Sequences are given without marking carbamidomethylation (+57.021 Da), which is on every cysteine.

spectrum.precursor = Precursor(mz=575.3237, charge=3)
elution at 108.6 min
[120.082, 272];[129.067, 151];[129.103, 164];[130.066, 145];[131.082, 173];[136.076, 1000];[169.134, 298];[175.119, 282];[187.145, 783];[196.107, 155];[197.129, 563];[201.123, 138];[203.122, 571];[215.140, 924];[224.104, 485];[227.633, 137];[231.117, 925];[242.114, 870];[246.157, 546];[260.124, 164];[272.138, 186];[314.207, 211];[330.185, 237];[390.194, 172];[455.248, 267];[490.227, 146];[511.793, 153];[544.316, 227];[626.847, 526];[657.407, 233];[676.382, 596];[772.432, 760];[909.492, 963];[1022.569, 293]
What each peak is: a2 (131.082), y1 (175.119), int(TI-CO) (187.145), int(TI-H2O) (197.129), int(VM-CO) (203.122), int(TI) (215.140), int(VM) (231.117), b3-H2O (242.114), y2 (246.157), b3 (260.124), int(TIV) (314.207), int(VMV) (330.185), y8 2+ (455.248), y9 2+ (511.793), y5 (544.316), y11 2+ (626.847), y6 (657.407), y12 2+ (676.382), y7 (772.432), y8 (909.492), y9 (1022.569)
Assignment: GTTIVMVLHDLNLAAR
Confidence: firm, 99%
Formula: C75H130N22O22S
Calculated monoisotopic mass: 1722.9451 Da
Error: +2.4 ppm
Bonds covered: 10 of 15
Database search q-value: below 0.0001
Protein's organism: Paracoccus denitrificans
Order not shown by the fragments: G1-T3, M6-V7, N12-A14

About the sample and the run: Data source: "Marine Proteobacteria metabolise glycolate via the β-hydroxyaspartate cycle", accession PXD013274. The sample derives from Paracoccus denitrificans PD1222. The peptides result from digestion with trypsin. Mass spectrometer used: Q Exactive.